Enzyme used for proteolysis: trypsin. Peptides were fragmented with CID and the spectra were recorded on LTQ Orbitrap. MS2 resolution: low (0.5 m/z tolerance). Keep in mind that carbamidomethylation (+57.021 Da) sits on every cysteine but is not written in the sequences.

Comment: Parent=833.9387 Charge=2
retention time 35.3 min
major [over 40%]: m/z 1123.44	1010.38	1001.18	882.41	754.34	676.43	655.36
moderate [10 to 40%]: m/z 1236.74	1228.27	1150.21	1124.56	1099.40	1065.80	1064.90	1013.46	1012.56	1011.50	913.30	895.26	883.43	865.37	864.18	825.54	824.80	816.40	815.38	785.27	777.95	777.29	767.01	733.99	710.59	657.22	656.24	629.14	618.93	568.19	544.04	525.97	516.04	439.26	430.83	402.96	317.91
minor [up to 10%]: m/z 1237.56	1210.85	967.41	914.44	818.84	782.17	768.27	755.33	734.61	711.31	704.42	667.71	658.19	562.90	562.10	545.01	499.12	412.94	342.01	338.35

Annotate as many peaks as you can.
882.41 -> y_7; 1123.44 -> y_9; 1010.38 -> y_8; 676.43 -> y_11++; 655.36 -> y_5; 754.34 -> y_6; 824.80 -> parent-H2O++; 544.04 -> b_5; 1011.50 -> y_8 13C; 439.26 -> y_3; 1124.56 -> y_9 13C; 657.22 -> b_6; 883.43 -> y_7 13C; 733.99 -> y_12++; 777.29 -> y_13++; 618.93 -> y_10++; 913.30 -> b_8; 785.27 -> b_7; 568.19 -> y_4; 1099.40 -> b_10; 629.14 -> a_6; 402.96 -> a_4; 656.24 -> y_5 13C; 1236.74 -> y_10; 768.27 -> b_7-NH3 or y_13-H2O++; 755.33 -> y_6 13C; 658.19 -> b_6 13C; 338.35 -> y_2; 545.01 -> b_5 13C; 1237.56 -> y_10 13C; 562.10 -> y_9++; 914.44 -> b_8 13C

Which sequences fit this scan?
1. ISDDILKQVSETYR [secure, 99%]

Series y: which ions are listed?
y2, y3, y4, y5, y6, y7, y8, y9, y10, y11, y12 and y13.

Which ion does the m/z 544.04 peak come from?
The ion b_5 gives the peak at m/z 544.04; it corresponds to the first 5 residues (ISDDI), charge 1+.

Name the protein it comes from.
Isoleucine--tRNA ligase (ileS, A0A2T5IR36), residues 631 to 644.